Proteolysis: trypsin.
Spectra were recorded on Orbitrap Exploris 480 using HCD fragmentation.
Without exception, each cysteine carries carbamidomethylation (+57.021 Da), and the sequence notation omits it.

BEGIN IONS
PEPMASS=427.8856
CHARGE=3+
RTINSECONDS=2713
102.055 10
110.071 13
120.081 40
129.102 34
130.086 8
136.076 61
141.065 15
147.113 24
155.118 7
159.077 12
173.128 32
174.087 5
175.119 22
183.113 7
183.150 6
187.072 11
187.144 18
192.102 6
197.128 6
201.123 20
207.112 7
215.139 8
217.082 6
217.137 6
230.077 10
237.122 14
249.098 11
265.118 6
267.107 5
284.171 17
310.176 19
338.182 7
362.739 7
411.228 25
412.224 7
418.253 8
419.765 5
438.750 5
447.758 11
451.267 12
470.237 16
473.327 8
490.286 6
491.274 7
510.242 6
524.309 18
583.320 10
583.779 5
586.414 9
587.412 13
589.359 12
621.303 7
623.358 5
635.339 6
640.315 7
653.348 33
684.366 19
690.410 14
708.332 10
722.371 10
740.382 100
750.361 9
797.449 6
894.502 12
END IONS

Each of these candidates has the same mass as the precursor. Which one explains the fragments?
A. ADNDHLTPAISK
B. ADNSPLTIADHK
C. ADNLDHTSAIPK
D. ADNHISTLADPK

The answer is B.

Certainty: 0.99
Explained peaks:
y1-H2O	129.10
y1	147.11
y6	684.37
y2	284.17
y4	470.24
imm H	110.07
a2	159.08
y8	894.50
b2	187.07
y8++	447.76
y5	583.32
y1-NH3	130.09
y9++	491.27
y7	797.45
y8-H2O++	438.75